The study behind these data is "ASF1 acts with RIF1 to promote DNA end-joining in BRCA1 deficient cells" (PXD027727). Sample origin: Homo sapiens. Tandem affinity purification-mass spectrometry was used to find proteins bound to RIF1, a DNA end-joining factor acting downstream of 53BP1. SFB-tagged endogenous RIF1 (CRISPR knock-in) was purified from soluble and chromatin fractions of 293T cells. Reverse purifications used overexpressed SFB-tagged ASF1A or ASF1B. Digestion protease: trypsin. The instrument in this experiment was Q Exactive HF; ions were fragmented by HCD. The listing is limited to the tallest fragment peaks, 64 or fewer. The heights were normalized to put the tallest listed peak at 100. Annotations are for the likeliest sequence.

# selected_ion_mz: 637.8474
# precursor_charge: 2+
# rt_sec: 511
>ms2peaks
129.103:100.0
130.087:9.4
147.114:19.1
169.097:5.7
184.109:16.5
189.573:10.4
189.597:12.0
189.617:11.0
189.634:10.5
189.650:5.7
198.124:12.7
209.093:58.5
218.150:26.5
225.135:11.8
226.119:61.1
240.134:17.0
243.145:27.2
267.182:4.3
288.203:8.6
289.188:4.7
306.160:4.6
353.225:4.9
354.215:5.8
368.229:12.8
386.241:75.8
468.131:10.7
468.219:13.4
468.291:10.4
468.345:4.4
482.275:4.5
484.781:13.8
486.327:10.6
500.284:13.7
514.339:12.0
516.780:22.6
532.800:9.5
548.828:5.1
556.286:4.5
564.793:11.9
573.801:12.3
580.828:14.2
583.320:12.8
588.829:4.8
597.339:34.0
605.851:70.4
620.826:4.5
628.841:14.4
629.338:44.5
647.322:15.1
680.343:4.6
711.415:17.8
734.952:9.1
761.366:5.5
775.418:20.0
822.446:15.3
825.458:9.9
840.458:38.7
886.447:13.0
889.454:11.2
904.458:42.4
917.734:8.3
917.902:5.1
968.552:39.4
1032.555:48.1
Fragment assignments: y1-H2O at 129.103, y1-NH3 at 130.087, y1 at 147.114, internal PA at 169.097, y2 at 218.150, b2-H2O at 225.135, b2-NH3 at 226.119, internal PAA at 240.134, b2 at 243.145, y3 at 289.188, b3-NH3 at 354.215, y4-H2O at 368.229, y4 at 386.241, b4-H2O at 482.275, y9-CH4SO 2+ at 484.781, b4 at 500.284, y5 at 514.339, y9 2+ at 516.780, y10-CH4SO 2+ at 548.828, b10-NH3 2+ at 556.286, b10 2+ at 564.793, y10 2+ at 580.828, prec-CH4SO 2+ at 605.851, prec-H2O 2+ at 628.841, prec-NH3 2+ at 629.338, y7-CH4SO at 711.415, b6 at 761.366, y7 at 775.418, b7-CH4SO at 825.458, y8-CH4SO at 840.458, y8-H2O at 886.447, b7 at 889.454, y8 at 904.458, y9-CH4SO at 968.552, y9 at 1032.555
Top hit: NKKENM[+15.9949]KPAAK (99%)
Molecular formula: C53H95N17O17S | Calculated mass: 1273.6813 Da | Mass error: -0.8 ppm | Bond coverage: 9 of 10 | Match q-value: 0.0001 | Protein match: Telomere-associated protein RIF1 (RIF1, Q5UIP0) | Position in protein: 1015-1025 | Organism: Homo sapiens | Neutral mass: 1273.680 Da | Order not shown by the fragments: N5-M6